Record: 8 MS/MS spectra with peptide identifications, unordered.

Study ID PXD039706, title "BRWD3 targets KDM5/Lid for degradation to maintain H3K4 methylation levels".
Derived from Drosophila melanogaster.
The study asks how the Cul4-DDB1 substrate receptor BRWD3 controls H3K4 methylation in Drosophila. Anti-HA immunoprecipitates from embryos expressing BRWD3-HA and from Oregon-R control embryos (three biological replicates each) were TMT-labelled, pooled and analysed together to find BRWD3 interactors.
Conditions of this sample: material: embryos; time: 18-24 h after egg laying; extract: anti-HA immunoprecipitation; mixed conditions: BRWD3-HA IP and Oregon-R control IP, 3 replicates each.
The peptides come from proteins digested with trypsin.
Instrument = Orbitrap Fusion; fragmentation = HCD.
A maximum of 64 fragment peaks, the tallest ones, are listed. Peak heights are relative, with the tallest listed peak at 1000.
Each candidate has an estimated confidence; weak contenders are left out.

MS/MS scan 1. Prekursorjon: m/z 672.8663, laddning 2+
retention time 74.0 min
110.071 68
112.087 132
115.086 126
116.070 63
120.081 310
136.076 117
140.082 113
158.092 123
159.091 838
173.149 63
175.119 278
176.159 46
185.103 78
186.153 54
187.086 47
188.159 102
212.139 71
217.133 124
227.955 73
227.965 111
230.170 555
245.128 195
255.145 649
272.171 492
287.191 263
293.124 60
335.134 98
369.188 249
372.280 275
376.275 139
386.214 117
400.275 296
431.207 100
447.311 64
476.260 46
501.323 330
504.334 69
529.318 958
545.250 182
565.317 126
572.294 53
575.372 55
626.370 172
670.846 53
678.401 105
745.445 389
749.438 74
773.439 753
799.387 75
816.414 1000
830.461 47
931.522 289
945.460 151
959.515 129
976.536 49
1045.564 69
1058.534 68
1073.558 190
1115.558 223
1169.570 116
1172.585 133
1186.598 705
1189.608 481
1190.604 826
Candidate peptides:
- (tmt)-GLEPFWNPR | firm, 99%
Mass error: -0.6 ppm
Matched peaks: 112.09: immonium R-NH3, 120.08: immonium F, 158.09: y(1)-NH3, 159.09: immonium W, 175.12: y(1), 217.13: int. PF-CO, 230.17: cleaved tag, 245.13: int. PF, 255.15: y(2)-NH3, 272.17: y(2), 287.19: b(1), 369.19: y(3)-NH3, 372.28: a(2), 386.21: y(3), 400.28: b(2), 431.21: int. PFW, 501.32: a(3), 529.32: b(3), 545.25: int. PFWN, 572.29: y(4), 626.37: b(4), 745.45: a(5), 773.44: b(5), 799.39: y(6)-NH3, 816.41: y(6), 931.52: a(6), 945.46: y(7), 959.52: b(6), 1045.56: a(7), 1058.53: y(8), 1073.56: b(7)

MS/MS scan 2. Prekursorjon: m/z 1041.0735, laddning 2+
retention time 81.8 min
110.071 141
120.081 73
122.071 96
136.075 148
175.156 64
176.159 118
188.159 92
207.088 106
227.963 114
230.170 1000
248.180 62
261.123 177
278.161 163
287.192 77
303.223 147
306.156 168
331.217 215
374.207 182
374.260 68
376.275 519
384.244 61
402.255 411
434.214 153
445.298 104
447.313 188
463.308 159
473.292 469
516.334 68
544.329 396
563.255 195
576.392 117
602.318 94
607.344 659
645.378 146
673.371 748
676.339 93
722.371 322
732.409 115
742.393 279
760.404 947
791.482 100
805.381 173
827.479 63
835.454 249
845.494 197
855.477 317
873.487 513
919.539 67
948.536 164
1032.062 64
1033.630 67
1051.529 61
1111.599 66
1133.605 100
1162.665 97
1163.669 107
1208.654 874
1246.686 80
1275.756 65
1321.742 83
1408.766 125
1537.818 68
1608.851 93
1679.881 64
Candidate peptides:
- (tmt)-TAAAESLPYLLDC(cam)AK(tmt) | firm, 99%
Mass error: +2.1 ppm
Matched peaks: 136.08: immonium Y, 230.17: cleaved tag, 261.12: int. PY, 303.22: a(1), 331.22: b(1), 374.21: int. LPY, 374.26: a(2), 376.28: y(1), 384.24: b(2)-H2O, 402.26: b(2), 445.30: a(3), 447.31: y(2), 473.29: b(3), 516.33: a(4), 544.33: b(4), 602.32: int. PYLLD, 607.34: y(3), 645.38: a(5), 673.37: b(5), 722.37: y(4), 732.41: a(6), 742.39: b(6)-H2O, 760.40: b(6), 835.45: y(5), 845.49: a(7), 855.48: b(7)-H2O, 873.49: b(7), 948.54: y(6), 1032.06: prec-H2O++, 1111.60: y(7), 1133.61: b(9), 1208.65: y(8), 1246.69: b(10), 1321.74: y(9), 1408.77: y(10), 1537.82: y(11), 1608.85: y(12), 1679.88: y(13)

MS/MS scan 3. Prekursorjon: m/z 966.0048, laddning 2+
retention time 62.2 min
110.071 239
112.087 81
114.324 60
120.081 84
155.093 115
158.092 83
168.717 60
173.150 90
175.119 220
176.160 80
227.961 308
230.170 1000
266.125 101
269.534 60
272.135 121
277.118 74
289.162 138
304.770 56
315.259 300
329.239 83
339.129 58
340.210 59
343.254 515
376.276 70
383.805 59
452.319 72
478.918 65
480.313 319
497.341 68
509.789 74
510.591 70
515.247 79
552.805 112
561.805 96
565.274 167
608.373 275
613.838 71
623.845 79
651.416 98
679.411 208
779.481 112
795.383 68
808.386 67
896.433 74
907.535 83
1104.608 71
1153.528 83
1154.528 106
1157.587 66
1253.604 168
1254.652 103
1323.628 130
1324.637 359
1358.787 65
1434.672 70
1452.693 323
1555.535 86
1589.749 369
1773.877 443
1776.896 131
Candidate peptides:
- (tmt)-IHQAVQESMIFENR | firm, 99%
Mass error: +0.9 ppm
Matched peaks: 110.07: immonium H, 112.09: immonium R-NH3, 120.08: immonium F, 158.09: y(1)-NH3, 175.12: y(1), 230.17: cleaved tag, 272.14: y(2)-NH3, 289.16: y(2), 315.26: a(1), 343.25: b(1), 452.32: a(2), 480.31: b(2), 552.81: b(8)-H2O++, 561.81: b(8)++, 565.27: y(4), 608.37: b(3), 651.42: a(4), 679.41: b(4), 896.43: y(7), 1104.61: b(8)-H2O, 1153.53: y(9), 1154.53: y(9) isotope, 1323.63: y(11), 1434.67: y(12)-NH3

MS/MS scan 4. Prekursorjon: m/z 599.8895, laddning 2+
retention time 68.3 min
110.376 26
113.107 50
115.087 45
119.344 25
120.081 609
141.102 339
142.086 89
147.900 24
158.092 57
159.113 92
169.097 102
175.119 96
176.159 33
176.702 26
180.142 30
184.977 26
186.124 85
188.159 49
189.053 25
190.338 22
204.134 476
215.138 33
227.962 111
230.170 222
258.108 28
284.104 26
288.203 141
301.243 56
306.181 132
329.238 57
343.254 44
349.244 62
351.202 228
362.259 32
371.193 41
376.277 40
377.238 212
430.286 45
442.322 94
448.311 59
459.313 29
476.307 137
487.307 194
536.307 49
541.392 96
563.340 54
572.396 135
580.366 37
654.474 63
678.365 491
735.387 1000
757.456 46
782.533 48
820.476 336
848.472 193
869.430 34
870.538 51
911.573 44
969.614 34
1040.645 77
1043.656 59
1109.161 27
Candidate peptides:
- (tmt)-VIVLQEIR | good, 90%
Mass error: -0.3 ppm
Matched peaks: 158.09: y(1)-NH3, 175.12: y(1), 230.17: cleaved tag, 288.20: y(2), 301.24: a(1), 329.24: b(1), 442.32: b(2), 541.39: b(3), 654.47: b(4), 757.46: y(6), 782.53: b(5), 870.54: y(7), 911.57: b(6)

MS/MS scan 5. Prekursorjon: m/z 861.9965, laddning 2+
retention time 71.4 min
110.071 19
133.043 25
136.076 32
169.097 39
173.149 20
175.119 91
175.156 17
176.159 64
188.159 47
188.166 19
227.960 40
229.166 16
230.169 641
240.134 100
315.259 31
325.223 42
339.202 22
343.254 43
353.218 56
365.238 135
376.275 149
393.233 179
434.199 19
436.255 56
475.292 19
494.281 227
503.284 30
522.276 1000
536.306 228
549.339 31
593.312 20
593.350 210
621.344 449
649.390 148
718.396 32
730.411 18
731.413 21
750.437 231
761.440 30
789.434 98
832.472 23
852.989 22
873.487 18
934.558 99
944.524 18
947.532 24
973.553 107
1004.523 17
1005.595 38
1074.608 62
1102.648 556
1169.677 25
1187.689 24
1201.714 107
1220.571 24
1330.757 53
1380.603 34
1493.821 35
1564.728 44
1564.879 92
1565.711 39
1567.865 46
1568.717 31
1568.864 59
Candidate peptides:
- (tmt)-YEVPAAITLC(cam)K(tmt) | firm, 99%
Mass error: -0.4 ppm
Matched peaks: 133.04: immonium C(cam), 136.08: immonium Y, 169.10: int. PA, 230.17: cleaved tag, 240.13: int. PAA, 339.20: int. VPAA, 353.22: int. PAAI, 365.24: a(1), 376.28: y(1), 393.23: b(1), 494.28: a(2), 522.28: b(2), 536.31: y(2), 593.35: a(3), 621.34: b(3), 649.39: y(3), 718.40: b(4), 750.44: y(4), 761.44: a(5), 789.43: b(5), 852.99: prec-H2O++, 934.56: y(6), 973.55: b(7), 1005.60: y(7), 1074.61: b(8), 1102.65: y(8), 1169.68: b(9)-H2O, 1187.69: b(9), 1201.71: y(9), 1330.76: y(10)

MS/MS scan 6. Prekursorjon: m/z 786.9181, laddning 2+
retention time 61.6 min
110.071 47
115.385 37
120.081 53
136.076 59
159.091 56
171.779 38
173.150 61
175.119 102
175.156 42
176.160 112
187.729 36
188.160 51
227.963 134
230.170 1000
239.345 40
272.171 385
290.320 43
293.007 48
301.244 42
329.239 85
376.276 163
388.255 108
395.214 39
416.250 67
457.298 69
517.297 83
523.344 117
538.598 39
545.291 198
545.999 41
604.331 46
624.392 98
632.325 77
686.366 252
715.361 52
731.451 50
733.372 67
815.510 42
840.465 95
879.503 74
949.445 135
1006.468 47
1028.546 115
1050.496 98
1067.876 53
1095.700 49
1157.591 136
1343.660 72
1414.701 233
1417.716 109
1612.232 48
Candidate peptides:
- (tmt)-WESTSETFK(tmt) | firm, 99%
Mass error: -1.3 ppm
Matched peaks: 120.08: immonium F, 159.09: immonium W, 230.17: cleaved tag, 376.28: y(1), 388.26: a(1), 416.25: b(1), 517.30: a(2), 523.34: y(2), 545.29: b(2), 604.33: a(3), 624.39: y(3), 632.33: b(3), 715.36: b(4)-H2O, 733.37: b(4), 840.47: y(5), 949.45: b(6), 1028.55: y(7), 1050.50: b(7), 1157.59: y(8)

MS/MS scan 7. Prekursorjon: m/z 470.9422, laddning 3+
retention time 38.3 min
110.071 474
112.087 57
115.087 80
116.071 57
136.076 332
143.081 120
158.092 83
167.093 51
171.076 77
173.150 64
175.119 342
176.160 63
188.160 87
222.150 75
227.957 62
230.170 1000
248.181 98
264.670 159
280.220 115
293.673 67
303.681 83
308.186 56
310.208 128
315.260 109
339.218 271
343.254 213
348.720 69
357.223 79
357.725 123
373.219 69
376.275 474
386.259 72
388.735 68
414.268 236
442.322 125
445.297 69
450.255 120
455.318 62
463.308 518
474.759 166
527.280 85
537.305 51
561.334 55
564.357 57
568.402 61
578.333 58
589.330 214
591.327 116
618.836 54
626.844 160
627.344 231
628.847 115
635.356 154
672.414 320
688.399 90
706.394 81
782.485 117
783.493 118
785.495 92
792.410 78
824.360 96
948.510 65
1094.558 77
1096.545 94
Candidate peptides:
- (tmt)-RGYVAGDSK(tmt) | firm, 99%
Mass error: +1.1 ppm
Matched peaks: 112.09: immonium R-NH3, 136.08: immonium Y, 222.15: b(2)++, 230.17: cleaved tag, 303.68: b(3)++, 376.28: y(1), 388.74: b(5)++, 445.30: y(2)-H2O, 463.31: y(2), 474.76: b(7)++, 578.33: y(3), 589.33: b(3)-NH3, 635.36: y(4), 688.40: b(4)-NH3, 706.39: y(5), 948.51: b(7)

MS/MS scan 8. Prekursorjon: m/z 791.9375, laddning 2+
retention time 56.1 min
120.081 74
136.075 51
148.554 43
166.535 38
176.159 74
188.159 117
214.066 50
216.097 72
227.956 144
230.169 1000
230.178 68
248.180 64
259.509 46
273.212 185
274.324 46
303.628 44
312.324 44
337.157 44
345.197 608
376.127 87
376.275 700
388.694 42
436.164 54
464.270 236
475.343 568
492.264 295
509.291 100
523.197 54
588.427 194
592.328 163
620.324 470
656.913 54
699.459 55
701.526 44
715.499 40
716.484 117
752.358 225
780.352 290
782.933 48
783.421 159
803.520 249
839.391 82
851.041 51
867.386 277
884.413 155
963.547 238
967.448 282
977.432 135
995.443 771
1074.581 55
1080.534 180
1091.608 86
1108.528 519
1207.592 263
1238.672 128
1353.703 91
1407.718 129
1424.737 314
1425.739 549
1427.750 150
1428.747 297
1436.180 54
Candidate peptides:
- (tmt)-DFQC(cam)SQIVK(tmt) | firm, 99%
Mass error: +0.9 ppm
Matched peaks: 120.08: immonium F, 216.10: int. SQ, 230.17: cleaved tag, 345.20: b(1), 376.13: int. QC(cam)S, 376.28: y(1), 436.16: int. FQC(cam), 464.27: a(2), 475.34: y(2), 492.26: b(2), 523.20: int. FQC(cam)S, 588.43: y(3), 592.33: a(3), 620.32: b(3), 699.46: y(4)-NH3, 716.48: y(4), 752.36: a(4), 780.35: b(4), 782.93: prec-H2O++, 783.42: prec-NH3++, 803.52: y(5), 839.39: a(5), 867.39: b(5), 963.55: y(6), 967.45: a(6), 977.43: b(6)-H2O, 995.44: b(6), 1074.58: y(7)-NH3, 1080.53: a(7), 1091.61: y(7), 1108.53: b(7), 1207.59: b(8), 1238.67: y(8)